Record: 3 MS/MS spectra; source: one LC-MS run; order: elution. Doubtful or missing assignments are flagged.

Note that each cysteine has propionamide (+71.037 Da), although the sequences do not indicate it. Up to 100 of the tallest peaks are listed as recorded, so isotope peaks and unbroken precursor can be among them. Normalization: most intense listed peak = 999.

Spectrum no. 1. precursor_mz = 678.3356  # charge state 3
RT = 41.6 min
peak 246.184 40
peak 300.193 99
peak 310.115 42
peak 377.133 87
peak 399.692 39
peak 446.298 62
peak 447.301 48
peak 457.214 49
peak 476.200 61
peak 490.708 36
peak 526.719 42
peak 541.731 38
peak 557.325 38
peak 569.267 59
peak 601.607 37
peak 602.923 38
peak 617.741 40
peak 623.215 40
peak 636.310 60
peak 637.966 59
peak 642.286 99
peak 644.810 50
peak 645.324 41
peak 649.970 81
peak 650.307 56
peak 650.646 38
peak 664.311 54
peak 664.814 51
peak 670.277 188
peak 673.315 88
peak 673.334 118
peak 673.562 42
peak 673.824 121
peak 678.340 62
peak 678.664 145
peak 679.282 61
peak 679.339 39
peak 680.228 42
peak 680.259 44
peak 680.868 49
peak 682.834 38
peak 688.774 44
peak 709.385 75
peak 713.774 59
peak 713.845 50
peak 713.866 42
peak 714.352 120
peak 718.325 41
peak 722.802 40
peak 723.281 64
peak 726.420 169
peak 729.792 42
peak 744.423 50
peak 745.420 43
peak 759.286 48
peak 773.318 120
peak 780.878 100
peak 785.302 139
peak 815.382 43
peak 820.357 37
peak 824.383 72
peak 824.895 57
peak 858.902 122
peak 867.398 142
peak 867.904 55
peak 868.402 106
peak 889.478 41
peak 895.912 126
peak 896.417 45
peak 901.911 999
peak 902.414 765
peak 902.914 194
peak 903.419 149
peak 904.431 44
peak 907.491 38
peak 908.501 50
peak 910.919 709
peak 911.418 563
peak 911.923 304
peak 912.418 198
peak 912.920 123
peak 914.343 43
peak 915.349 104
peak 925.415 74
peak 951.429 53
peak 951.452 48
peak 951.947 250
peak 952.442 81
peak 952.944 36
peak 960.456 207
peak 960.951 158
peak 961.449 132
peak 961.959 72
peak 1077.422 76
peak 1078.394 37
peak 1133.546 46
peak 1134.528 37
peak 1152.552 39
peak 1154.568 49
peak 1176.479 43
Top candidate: IVSSSDVGHDEYST[-18.0106]QSLVK (low, 50%); or IVSSSDVGHDEYS[-18.0106]TQSLVK (very low, 35%)
The site of the modification is ambiguous.
Protein match: Spectrin beta chain, non-erythrocytic 1 (SPTBN1, Q01082)
Fragment matches, assuming the first:
y2: 246.184
b3: 300.193
internal-GHD: 310.115
internal-SSSD: 377.133
y4: 446.298
y5-17: 557.325
y11-17^2: 636.310
y11^2: 644.810
y12-18^2: 664.311
y12-18^2+i: 664.814
y12^2: 673.315
y13-18^2: 713.845
y13-17^2: 714.352
y7-18: 726.420
y7: 744.423
y7+i: 745.420
y15-17^2: 815.382
y16-17^2: 858.902
y16^2: 867.398
y16^2+i: 867.904
y16^2+2i: 868.402
y8-18: 889.478
y17-18^2: 901.911
y17-18^2+i: 902.414
y17-18^2+2i: 902.914
y17-18^2+3i: 903.419
y8: 907.491
y17^2: 910.919
y17^2+i: 911.418
y17^2+2i: 911.923
y17^2+3i: 912.418
y18-18^2: 951.452
y18-17^2: 951.947
y18-17^2+i: 952.442
y18-17^2+2i: 952.944
y18^2: 960.456
y18^2+i: 960.951
y18^2+2i: 961.449
y18^2+3i: 961.959
y10-18: 1133.546
y10-17: 1134.528

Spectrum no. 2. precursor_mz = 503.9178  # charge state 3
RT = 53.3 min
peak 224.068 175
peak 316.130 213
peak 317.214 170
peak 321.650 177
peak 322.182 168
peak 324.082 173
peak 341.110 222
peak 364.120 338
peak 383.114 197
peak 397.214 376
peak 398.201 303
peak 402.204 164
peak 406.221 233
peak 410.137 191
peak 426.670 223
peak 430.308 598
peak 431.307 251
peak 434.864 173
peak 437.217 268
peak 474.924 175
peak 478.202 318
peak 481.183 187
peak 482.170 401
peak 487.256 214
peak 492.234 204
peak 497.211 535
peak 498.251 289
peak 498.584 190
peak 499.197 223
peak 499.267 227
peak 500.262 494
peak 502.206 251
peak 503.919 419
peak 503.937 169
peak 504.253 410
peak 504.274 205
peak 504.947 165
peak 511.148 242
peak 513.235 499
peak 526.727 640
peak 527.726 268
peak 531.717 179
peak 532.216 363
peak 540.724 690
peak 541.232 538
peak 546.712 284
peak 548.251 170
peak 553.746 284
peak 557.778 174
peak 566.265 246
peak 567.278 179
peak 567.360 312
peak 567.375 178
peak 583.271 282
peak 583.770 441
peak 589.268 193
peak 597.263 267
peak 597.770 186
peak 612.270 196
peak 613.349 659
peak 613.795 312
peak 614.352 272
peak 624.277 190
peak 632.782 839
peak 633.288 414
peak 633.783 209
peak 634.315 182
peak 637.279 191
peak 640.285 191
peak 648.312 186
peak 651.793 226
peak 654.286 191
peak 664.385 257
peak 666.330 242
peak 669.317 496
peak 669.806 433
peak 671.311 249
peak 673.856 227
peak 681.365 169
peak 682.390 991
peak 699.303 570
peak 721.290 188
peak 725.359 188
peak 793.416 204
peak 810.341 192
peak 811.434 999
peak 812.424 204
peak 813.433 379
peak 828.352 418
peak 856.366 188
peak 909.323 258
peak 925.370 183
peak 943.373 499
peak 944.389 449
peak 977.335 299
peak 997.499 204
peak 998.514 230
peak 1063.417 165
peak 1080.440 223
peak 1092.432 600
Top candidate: SLT[-18.0106]NDWEDHLAVK (low, 50%); or S[-18.0106]LTNDWEDHLAVK (very low, 35%)
The site of the modification is ambiguous.
Fragment matches, assuming the first:
y3: 317.214
y7-18^2: 397.214
b4: 398.201
y7^2: 406.221
y4: 430.308
y4+i: 431.307
internal-DHLA: 437.217
internal-T[-18.0106]NDW: 499.197
y8^2: 499.267
precursor^3: 503.919
precursor^3+i: 504.253
b5: 513.235
b9-18^2: 531.717
b9-17^2: 532.216
b9^2: 540.724
y9-17^2: 548.251
y5: 567.360
b10^2: 597.263
b10^2+i: 597.770
y10^2: 613.795
b11-17^2: 624.277
b11^2: 632.782
b11^2+i: 633.288
y6-18: 664.385
a6: 671.311
y6: 682.390
b6: 699.303
y7-18: 793.416
b7-18: 810.341
y7: 811.434
b7: 828.352
b8-18: 925.370
b8: 943.373
y8: 997.499
b9-17: 1063.417
b9: 1080.440

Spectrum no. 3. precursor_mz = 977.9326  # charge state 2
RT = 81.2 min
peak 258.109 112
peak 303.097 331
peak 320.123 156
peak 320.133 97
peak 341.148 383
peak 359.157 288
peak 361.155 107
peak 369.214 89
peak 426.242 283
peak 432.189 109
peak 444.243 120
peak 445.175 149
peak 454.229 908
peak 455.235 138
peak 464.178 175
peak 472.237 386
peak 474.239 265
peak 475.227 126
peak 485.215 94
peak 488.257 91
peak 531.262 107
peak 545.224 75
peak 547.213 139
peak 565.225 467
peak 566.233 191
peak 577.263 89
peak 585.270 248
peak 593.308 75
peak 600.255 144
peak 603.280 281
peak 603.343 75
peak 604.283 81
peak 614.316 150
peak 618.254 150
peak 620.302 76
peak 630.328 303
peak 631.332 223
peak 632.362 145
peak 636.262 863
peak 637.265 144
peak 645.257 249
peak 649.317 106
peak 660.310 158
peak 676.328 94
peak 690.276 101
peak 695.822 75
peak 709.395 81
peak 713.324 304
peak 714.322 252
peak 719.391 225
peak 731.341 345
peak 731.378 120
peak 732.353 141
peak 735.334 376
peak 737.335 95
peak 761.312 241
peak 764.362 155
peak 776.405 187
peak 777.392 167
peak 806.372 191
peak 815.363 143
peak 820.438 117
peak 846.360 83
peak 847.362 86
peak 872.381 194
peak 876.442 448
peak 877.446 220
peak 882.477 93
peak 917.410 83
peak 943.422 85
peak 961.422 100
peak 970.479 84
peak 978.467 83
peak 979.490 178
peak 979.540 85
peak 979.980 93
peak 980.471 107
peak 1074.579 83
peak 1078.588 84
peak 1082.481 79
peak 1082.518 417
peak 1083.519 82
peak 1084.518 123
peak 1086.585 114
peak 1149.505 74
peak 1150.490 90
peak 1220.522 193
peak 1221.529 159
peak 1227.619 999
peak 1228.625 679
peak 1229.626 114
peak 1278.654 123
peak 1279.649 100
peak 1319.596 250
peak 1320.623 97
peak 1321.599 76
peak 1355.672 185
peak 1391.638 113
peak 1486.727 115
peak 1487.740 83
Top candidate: VSCLGVTDDGMAVATGSWD (very high, 99%)
Modified residues: only the fixed ones
Fragment matches:
y2: 320.123
b3: 361.155
internal-SCLG: 432.189
y4: 464.178
b4: 474.239
b5: 531.262
y5-18: 547.213
y5: 565.225
y5+i: 566.233
y6-18: 618.254
b6: 630.328
b6+i: 631.332
y6: 636.262
y6+i: 637.265
b7: 731.378
y7: 735.334
y8: 806.372
b9-18: 943.422
b9: 961.422
b11: 1149.505
b12: 1220.522
b12+i: 1221.529
b13: 1319.596

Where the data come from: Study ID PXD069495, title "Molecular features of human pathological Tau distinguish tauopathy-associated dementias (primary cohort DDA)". Origin (species): Homo sapiens. Pathological Tau was isolated from post-mortem brains of people with different tauopathies (Alzheimer disease, familial AD, chronic traumatic encephalopathy, corticobasal degeneration, Pick's disease, progressive supranuclear palsy, dementia with Lewy bodies) and healthy controls to map disease-specific post-translational modifications. This subset holds data-dependent acquisition runs of sarkosyl-insoluble Tau fractions from Alzheimer disease and chronic traumatic encephalopathy cases. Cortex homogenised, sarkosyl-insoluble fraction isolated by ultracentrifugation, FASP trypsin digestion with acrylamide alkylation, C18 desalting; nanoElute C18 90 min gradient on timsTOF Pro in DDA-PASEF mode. For digestion, trypsin was used. The mass spectrometer was timsTOF Pro.